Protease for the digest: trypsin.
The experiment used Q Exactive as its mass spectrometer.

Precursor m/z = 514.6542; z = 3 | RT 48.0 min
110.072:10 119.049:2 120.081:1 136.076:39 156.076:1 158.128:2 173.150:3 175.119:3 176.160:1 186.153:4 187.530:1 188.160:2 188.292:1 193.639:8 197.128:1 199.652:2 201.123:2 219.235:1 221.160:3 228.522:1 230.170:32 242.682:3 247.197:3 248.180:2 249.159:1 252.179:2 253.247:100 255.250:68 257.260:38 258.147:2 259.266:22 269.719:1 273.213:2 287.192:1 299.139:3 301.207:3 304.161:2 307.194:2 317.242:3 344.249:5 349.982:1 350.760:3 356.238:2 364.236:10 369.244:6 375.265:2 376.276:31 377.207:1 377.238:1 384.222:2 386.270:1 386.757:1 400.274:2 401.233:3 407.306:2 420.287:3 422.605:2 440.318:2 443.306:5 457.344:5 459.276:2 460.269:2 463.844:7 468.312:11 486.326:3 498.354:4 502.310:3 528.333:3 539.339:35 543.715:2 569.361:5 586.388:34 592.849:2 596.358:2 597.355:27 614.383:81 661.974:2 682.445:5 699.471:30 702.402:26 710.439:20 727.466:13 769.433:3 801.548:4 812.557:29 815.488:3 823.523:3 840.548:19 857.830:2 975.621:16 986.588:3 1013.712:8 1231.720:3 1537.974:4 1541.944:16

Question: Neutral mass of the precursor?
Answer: The expression (m/z − 1.00728) × 3 evaluates to 1540.941 Da.

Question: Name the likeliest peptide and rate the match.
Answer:
  [TMT6plex]-RVELIYYK[TMT6plex], high, 99%

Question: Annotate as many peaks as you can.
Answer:
  614.383 b3
  136.076 imm. Y
  539.339 y2
  586.388 a3
  230.170 intact tag
  376.276 y1
  699.471 a4
  812.557 a5
  597.355 b3-NH3
  702.402 y3
  710.439 b4-NH3
  840.548 b5
  1541.944 parent
  727.466 b4
  468.312 b2-NH3
  364.236 b4²⁺
  193.639 b1²⁺
  457.344 a2
  823.523 b5-NH3
  502.310 b6²⁺
  815.488 y4
  986.588 b6-NH3
  386.270 b1

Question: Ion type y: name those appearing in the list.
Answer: y1, y2, y3 and y4.

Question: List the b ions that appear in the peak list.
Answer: b1, b3, b4, b5 and b6.

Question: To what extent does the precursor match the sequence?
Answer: That is an error of +1.6 ppm, since the calculated m/z is 514.6534.